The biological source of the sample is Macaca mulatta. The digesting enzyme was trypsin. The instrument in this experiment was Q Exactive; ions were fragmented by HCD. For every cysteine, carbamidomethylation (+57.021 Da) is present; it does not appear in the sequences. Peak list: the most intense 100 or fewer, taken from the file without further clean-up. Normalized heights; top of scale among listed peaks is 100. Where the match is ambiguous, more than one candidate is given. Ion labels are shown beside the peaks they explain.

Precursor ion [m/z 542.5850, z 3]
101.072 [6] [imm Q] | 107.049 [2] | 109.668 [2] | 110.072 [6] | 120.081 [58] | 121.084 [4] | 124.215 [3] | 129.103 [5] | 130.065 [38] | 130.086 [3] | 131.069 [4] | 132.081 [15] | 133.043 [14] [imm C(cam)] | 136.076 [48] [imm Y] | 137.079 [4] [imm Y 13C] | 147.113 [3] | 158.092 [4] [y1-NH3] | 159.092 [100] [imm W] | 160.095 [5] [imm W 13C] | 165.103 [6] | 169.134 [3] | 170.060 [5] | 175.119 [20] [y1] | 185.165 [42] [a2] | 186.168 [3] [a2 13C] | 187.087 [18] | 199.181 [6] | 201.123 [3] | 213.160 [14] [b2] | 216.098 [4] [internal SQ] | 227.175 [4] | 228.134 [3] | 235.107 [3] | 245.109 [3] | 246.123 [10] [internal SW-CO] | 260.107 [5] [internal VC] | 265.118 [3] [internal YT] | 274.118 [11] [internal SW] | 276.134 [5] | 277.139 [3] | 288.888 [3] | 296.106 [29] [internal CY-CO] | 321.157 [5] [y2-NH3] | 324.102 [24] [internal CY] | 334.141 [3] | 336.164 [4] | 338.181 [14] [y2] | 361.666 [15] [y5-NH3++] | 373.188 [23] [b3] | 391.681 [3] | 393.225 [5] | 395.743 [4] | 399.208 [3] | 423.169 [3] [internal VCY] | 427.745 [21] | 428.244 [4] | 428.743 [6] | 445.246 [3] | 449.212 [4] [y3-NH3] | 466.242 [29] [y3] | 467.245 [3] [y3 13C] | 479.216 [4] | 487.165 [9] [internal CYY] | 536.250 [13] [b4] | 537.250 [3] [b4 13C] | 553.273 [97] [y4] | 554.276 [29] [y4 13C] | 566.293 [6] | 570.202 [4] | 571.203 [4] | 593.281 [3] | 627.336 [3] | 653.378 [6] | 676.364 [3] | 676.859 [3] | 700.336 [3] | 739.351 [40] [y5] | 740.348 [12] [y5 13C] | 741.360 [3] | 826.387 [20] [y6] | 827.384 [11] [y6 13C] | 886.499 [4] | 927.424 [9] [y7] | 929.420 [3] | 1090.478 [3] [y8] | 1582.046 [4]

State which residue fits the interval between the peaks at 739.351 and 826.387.
The interval measures 87.036 and matches serine (S), residue mass 87.032.

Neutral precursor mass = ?
It is 1624.733 Da, since (m/z − 1.00728) × 3 gives that value.

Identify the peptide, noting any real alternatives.
LVCYYTSWSQYR
P(correct): 99%

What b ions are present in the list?
b2, b3 and b4.

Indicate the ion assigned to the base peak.
Ion imm W is the peak at m/z 159.092: the immonium ion of tryptophan.